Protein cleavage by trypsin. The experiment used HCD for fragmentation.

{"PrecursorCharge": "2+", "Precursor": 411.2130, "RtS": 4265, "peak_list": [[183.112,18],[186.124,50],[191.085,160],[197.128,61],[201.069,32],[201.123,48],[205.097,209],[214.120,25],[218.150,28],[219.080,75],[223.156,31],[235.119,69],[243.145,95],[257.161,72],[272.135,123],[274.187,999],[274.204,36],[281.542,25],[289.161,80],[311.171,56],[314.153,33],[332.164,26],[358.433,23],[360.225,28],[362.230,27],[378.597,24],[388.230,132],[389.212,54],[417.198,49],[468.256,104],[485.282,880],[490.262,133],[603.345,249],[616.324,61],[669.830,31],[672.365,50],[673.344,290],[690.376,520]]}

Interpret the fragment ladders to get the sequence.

The precursor at m/z 411.2130 with charge 2+ has a neutral mass of 820.411 Da.

y series, read from the C-terminus, starting from water plus a proton (19.018):
y2 274.187: +255.169 = a gap that may be R + V (this step gives no order)
y3 389.212: +115.025 = D
y4 490.262: +101.050 = T
y5 603.345: +113.083 = L/I
y6 690.376: +87.031 = S
Taking the last y ion from MH+ leaves 131.04 = M

From a start of one proton (1.007), the b ions read from the N-terminal end:
b2 219.080: +218.073 = a gap that may be A + M(+15.99), or M + S (this step gives no order)
b3 332.164: +113.084 = L/I

So far the sequence reads MSLTD[255.169], with masses in place of the unread parts. I and L are not distinguished.

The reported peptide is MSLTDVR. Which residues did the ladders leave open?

255.169: VR, 255.170 by calculation
Calculated mass 820.411 Da; observed 820.411 Da.

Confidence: 0.99
Peak assignments: 183.112 -> internal-SL-H2O; 191.085 -> a2; 201.069 -> b2-H2O; 201.123 -> internal-SL; 219.080 -> b2; 257.161 -> y2-NH3; 274.187 -> y2; 314.153 -> b3-H2O; 332.164 -> b3; 389.212 -> y3; 417.198 -> internal-SLTD; 490.262 -> y4; 603.345 -> y5; 672.365 -> y6-H2O; 673.344 -> y6-NH3; 690.376 -> y6